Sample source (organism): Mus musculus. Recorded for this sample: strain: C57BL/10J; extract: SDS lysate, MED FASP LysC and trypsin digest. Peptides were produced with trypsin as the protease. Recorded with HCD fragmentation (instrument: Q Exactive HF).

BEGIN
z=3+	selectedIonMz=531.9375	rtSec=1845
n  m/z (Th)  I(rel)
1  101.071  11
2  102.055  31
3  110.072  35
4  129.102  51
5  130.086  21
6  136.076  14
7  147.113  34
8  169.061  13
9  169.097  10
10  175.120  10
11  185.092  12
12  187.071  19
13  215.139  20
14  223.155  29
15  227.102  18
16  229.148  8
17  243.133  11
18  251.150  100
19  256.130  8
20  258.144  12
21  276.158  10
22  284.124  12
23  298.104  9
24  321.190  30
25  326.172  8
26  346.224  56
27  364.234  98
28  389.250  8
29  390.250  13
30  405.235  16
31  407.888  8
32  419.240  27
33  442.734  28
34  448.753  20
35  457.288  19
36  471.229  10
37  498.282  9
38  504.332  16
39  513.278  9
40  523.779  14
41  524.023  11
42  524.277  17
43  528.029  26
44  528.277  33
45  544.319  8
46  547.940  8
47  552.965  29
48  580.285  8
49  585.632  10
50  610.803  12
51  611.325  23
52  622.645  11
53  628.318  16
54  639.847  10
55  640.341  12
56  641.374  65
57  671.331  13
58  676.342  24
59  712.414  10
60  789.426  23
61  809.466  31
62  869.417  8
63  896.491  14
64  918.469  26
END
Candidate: EGEGPEVSPAPSPGRK
Match probability: 99%
PTMs: none | Formula: C67H108N20O25 | Monoisotopic mass: 1592.7794 Da | Intensity explained: 35% | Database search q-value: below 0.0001 | Species: Mus musculus | Neutral mass: 1592.791 Da | Order taken from the database: E1-G2, P5-E6, P13-R15
Ion assignments: 102.055: a1; 129.102: y1-H2O; 130.086: y1-NH3; 147.113: y1; 169.061: b2-H2O; 187.071: b2; 229.148: y4^2+; 256.130: internal SPA; 284.124: internal EGP; 298.104: b3-H2O; 321.190: y6^2+; 326.172: internal PEV; 405.235: y8^2+; 448.753: y9^2+; 457.288: y4; 498.282: y10^2+; 544.319: y5; 611.325: y12^2+; 639.847: y13^2+; 641.374: y6; 712.414: y7; 809.466: y8; 896.491: y9